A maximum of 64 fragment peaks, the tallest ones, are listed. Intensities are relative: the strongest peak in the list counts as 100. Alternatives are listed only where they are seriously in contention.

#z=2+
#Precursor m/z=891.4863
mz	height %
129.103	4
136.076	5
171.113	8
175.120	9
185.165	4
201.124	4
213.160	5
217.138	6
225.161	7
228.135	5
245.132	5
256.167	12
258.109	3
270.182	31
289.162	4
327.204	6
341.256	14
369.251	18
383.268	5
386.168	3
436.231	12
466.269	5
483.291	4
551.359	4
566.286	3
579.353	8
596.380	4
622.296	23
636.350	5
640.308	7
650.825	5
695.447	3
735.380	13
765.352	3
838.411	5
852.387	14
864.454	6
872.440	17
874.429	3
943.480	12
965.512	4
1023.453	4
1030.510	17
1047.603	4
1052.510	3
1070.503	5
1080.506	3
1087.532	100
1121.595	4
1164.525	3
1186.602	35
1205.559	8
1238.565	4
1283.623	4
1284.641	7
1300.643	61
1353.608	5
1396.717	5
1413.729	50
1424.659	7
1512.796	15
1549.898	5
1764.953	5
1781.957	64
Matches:
  IGVVLNVGSAHIGEFGGR (prob. 99%)
Modified residues: none
Chemical formula: C79H128N24O23
Calculated monoisotopic mass: 1780.9584 Da
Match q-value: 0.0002
Interpreted peaks: y1 175.120, y3 289.162, y4 436.231, y6 622.296, y7 735.380, y8 872.440, y9 943.480, y10 1030.510, y11 1087.532, y12 1186.602, y13 1300.643, y13²⁺ 650.825, y14 1413.729, y15 1512.796, b2 171.113, b3 270.182, b4 369.251, b6 596.380, b7 695.447, b11 1047.603, y11-NH3 1070.503, y13-NH3 1283.623, b6-NH3 579.353, a4 341.256, int. VL-CO 185.165, int. VL 213.160, int. LN 228.135, int. GVV 256.167, int. VLN 327.204

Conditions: Source species: Streptomyces rimosus subsp. rimosus. The sample: material: cells. The digest was prepared with trypsin. Run on Q Exactive HF. Charge deconvolution was applied to those fragments whose charge was readable.